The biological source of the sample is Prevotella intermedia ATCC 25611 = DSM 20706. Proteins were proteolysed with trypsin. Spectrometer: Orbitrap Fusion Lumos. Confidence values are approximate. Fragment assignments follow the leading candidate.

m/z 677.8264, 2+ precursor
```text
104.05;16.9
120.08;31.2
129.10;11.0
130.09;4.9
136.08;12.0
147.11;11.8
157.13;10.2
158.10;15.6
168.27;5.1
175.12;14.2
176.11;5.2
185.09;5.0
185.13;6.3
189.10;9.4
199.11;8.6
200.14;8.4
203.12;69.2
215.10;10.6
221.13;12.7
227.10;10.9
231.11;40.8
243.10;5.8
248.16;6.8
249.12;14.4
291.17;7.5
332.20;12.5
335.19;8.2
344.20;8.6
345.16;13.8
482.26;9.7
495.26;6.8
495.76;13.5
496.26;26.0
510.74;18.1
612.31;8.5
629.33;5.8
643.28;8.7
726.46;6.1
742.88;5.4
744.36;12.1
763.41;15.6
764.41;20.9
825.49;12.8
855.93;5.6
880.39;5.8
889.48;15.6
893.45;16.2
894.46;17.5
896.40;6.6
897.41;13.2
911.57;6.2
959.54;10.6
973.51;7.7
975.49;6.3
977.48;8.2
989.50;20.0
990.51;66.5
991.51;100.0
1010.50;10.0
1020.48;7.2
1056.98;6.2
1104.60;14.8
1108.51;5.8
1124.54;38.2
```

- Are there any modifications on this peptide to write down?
  Nope.

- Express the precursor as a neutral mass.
  In daltons, 1353.638, from (m/z − 1.00728) × 2.

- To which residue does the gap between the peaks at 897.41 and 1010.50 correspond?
  Delta = 113.09; match: leucine or isoleucine (L/I) (residue mass 113.08).

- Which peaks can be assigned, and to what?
  imm. M = 104.05, imm. F = 120.08, y1-H2O = 129.10, y1-NH3 = 130.09, imm. Y = 136.08, y1 = 147.11, a2 = 203.12, b2 = 231.11, y2 = 248.16, y3 = 335.19, b3 = 345.16, y4 = 482.26, y10(2+) = 612.31, y7-NH3 = 880.39, y7 = 897.41, y8 = 1010.50, y9 = 1124.54

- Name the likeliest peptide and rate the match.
  MVNLHDYFSTK [firm]

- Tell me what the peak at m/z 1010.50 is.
  That's y8 at m/z 1010.50, in other words the last 8 residues (LHDYFSTK), charge 1+.